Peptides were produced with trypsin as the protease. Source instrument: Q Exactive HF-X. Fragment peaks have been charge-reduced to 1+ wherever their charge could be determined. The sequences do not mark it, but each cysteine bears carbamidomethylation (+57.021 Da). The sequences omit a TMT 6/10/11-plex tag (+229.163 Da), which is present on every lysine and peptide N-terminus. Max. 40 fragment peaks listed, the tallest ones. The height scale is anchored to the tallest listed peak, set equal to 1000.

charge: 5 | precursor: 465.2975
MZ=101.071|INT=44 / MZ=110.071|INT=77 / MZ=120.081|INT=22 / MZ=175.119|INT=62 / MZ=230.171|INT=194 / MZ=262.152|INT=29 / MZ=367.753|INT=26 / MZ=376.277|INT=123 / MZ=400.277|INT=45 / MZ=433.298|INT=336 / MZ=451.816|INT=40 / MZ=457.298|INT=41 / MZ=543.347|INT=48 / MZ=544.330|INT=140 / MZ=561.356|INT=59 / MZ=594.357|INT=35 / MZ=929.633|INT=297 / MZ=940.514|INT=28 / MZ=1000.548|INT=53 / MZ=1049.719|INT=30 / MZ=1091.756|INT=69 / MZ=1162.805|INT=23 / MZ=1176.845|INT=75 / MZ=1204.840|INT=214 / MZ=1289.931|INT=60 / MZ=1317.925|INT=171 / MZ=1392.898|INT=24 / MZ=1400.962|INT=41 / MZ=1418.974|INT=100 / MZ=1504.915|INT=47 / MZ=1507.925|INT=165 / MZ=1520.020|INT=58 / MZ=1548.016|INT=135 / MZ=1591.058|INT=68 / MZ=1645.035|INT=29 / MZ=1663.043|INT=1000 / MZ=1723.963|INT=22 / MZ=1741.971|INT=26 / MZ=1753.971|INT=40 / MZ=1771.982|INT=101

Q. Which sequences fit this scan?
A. {"KFKLITEDVQGK": "99%"}

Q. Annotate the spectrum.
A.
376.277,y1
433.298,y2
561.356,y3
367.753,b2^2
1091.756,b3
1204.840,b4
1317.925,b5
1418.974,b6
1548.016,b7
1663.043,b8
543.347,y3-18
544.330,y3-17
1400.962,b6-18
1645.035,b8-18
1176.845,a4
1289.931,a5
1520.020,a7
101.071,immonium Q
120.081,immonium F
230.171,intact tag

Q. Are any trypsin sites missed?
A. The number of missed sites is 2: after K1 and K3.